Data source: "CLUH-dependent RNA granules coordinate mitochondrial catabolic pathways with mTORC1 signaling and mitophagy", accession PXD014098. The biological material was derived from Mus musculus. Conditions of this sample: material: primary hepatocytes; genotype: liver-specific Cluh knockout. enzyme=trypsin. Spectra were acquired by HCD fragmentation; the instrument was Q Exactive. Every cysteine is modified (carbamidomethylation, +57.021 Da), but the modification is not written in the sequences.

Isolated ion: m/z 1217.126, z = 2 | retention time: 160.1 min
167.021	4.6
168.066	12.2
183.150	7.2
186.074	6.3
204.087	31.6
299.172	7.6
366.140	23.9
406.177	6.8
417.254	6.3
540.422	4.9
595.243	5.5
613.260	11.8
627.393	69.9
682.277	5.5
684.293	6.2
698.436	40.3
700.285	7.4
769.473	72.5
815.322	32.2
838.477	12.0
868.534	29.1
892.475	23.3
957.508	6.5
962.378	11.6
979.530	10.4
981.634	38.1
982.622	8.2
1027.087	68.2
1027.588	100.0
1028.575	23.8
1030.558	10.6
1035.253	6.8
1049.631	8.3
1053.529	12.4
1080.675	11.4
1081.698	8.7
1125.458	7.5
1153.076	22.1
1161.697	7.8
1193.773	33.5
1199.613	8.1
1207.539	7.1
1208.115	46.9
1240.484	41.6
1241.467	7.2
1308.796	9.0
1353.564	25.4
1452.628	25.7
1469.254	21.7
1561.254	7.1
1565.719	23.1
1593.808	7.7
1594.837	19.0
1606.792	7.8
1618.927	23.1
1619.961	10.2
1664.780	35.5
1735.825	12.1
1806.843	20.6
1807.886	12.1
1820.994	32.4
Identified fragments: 417.254 [y3 +NRK] | 627.393 [y5 +PL] | 698.436 [y6 +A] | 769.473 [y7 +A] | 868.534 [y8 +V] | 981.634 [y9 +L] | 1080.675 [y10 +V] | 1193.773 [y11 +I] | 1308.796 [y12 +D] | 1618.927 [y14 +FY] | 1820.994 [y16 +SD] | 979.530 [y17++ +H] | 613.260 [b6] | 700.285 [b7 +S] | 815.322 [b8 +D] | 962.378 [b9 +F] | 1125.458 [b10 +Y] | 1240.484 [b11 +D] | 1353.564 [b12 +I] | 1452.628 [b13 +V] | 1565.719 [b14 +L] | 1664.780 [b15 +V] | 1735.825 [b16 +A] | 1806.843 [b17 +A] | 595.243 [b6-H2O] | 682.277 [b7-H2O] | 1208.115 [prec-H2O++]
Potential peptides:
- TGSETHSDFYDIVLVAAPLNRK	confident
Mods: none
Molecular formula: C108H169N29O35
Monoisotopic mass: 2432.2336 Da
Matched intensity: 56%
Backbone bonds with an ion: 14 of 21
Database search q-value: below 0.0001
Source protein: Prenylcysteine oxidase 1 (Pcyox1, Q9CQF9)
Order taken from the database: T1-T5, P18-L19, N20-K22